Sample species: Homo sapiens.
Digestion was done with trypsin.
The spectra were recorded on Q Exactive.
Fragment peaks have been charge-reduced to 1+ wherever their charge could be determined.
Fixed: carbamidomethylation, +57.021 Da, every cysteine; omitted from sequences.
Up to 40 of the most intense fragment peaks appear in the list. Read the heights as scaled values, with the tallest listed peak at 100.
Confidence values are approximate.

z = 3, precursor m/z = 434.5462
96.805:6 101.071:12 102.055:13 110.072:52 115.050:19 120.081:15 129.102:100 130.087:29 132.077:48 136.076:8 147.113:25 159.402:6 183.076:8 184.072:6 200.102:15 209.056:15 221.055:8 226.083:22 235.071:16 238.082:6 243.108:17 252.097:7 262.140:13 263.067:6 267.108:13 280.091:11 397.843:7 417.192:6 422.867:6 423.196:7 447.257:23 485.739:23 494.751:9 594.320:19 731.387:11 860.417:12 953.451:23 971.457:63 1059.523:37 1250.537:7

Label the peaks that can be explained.
147.113 y1, 262.140 y2, 447.257 y4, 594.320 y5, 731.387 y6, 860.417 y7, 494.751 y8²⁺, 1059.523 y9, 243.108 b2, 129.102 y1-H2O, 130.087 y1-NH3, 971.457 y8-NH3, 485.739 y8-H2O²⁺, 226.083 b2-NH3, 200.102 internal QA, 267.108 internal EH, 101.071 imm(Q), 102.055 imm(E), 110.072 imm(H), 120.081 imm(F)

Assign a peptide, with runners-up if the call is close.
NQAQEHFGKDK
Match probability: 0.99
Alternatives: none close

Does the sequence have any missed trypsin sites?
1 (after K9).

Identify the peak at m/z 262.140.
Peak m/z 262.140 -> y2: the last 2 residues (DK), charge 1+.